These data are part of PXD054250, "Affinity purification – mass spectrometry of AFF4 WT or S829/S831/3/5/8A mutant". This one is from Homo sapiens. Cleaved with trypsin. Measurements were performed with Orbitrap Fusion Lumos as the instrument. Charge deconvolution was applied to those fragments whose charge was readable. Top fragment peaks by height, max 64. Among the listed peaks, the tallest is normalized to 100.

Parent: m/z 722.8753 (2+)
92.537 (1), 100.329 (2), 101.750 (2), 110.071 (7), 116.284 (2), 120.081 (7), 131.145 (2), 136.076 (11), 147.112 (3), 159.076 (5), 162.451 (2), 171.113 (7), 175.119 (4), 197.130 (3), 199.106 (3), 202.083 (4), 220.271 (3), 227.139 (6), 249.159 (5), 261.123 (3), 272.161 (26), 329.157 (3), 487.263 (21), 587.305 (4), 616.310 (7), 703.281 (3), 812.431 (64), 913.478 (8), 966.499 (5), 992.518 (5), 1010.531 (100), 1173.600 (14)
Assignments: 175.12 [y1], 487.26 [y4], 616.31 [y5], 812.43 [y7], 913.48 [y8], 1010.53 [y9], 1173.60 [y10], 587.31 [y10^2], 159.08 [b2], 272.16 [b3], 992.52 [y9-18], 171.11 [internal-PT-28], 197.13 [internal-PV], 199.11 [internal-PT], 261.12 [internal-YP], 136.08 [immonium Y]
Candidate: SAIYPTPVEPSQR
Est. probability: 0.99
Mods: none
Bonds covered: 8 of 12
From protein: Dedicator of cytokinesis protein 4 (DOCK4, Q8N1I0)
Residues: 1724-1736
Observed mass: 1443.736 Da
Cleavage: one end was not made by the enzyme